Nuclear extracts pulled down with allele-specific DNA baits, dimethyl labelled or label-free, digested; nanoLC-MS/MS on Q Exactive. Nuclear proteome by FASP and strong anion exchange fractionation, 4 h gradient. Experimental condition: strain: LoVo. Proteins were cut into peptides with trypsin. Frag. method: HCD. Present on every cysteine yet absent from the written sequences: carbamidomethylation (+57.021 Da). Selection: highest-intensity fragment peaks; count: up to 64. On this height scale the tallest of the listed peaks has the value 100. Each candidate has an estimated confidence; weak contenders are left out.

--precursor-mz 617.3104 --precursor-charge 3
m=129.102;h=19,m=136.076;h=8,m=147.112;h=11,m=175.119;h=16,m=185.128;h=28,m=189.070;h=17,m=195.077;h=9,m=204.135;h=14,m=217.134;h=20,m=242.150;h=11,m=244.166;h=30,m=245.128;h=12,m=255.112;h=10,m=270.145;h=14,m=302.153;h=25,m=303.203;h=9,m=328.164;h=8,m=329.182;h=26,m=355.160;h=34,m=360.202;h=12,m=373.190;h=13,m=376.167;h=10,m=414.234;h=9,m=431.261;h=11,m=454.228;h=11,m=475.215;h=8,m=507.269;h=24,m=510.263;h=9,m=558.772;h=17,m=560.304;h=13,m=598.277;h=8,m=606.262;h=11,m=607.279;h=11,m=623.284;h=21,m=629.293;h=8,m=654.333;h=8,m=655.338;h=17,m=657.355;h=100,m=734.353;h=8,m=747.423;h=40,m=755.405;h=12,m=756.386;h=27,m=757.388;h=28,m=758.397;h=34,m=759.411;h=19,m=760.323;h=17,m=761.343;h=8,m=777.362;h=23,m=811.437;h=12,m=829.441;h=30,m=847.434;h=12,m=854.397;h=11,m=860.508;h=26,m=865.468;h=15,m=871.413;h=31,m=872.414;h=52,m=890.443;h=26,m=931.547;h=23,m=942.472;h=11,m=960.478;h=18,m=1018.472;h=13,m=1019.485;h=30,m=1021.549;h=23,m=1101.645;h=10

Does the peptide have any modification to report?
Yes, specifically carbamylation on the N-terminus.

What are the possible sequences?
[+43.0058]-MPFTEKIMATPEQVGK - 95%

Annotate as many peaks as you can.
129.102	y1-H2O+
147.112	y1+
204.135	y2+
270.145	internal ATP
303.203	y3+
329.182	y6++
355.160	internal PEQ
414.234	y4-NH3+
431.261	y4+
454.228	internal PEQV
475.215	internal PFTE
560.304	y5+
657.355	y6+
758.397	y7+
760.323	b6-NH3+
777.362	b6+
811.437	y8-H2O+
829.441	y8+
890.443	b7+
942.472	y9-H2O+
960.478	y9+